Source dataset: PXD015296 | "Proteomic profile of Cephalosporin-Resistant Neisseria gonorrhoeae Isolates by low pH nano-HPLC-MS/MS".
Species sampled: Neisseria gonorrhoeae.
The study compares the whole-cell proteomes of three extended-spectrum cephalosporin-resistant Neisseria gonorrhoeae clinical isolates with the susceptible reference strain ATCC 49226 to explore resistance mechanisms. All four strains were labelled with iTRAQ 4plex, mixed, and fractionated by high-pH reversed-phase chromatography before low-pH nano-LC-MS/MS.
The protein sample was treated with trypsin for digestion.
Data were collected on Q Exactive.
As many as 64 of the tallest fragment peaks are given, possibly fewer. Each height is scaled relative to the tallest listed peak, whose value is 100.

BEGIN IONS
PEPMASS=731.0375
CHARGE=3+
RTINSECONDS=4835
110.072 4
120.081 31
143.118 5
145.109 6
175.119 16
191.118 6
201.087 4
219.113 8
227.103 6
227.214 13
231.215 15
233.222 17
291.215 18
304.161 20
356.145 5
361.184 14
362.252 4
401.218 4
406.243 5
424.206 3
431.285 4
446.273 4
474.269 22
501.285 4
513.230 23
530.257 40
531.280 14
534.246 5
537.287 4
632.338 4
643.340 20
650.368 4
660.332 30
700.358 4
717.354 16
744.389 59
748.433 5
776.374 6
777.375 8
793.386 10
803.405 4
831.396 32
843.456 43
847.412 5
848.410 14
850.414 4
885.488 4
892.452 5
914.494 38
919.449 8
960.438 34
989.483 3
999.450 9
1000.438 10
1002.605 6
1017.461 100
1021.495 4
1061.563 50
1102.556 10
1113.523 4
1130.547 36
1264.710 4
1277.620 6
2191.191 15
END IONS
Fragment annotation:
| m/z | ion |
|---|---|
| 175.119 | y1 +R |
| 304.161 | y2 +E |
| 530.257 | y4 +PE |
| 643.340 | y5 +I |
| 744.389 | y6 +T |
| 843.456 | y7 +V |
| 914.494 | y8 +A |
| 1061.563 | y9 +F |
| 361.184 | b2 +[iTRAQ4plex]-SE |
| 474.269 | b3 +L |
| 660.332 | b5 +GE |
| 717.354 | b6 +G |
| 831.396 | b7 +N |
| 960.438 | b8 +E |
| 1017.461 | b9 +G |
| 1130.547 | b10 +I |
| 1277.620 | b11 +F |
| 513.230 | y4-NH3 |
| 850.414 | y16-H2O++ |
| 999.450 | b9-H2O |
| 1000.438 | b9-NH3 |
| 1113.523 | b10-NH3 |
| 446.273 | a3 |
| 632.338 | a5 |
| 803.405 | a7 |
| 1102.556 | a10 |
| 191.118 | FA-CO internal |
| 219.113 | FA internal |
| 227.103 | PE internal |
| 356.145 | PEE internal |
| 120.081 | imm. F |
| 145.109 | intact tag |
Ranked matches:
- [iTRAQ4plex]-SELGEGNEGIFAVTIPEER (firm, 99%)
Modified residues: an iTRAQ 4-plex tag on the N-terminus; Backbone bonds with an ion: 15 of 18; Source protein: L-threonine dehydratase (ilvA, A0A1D3E818); Protein positions: 326-344; Observed mass: 2190.091 Da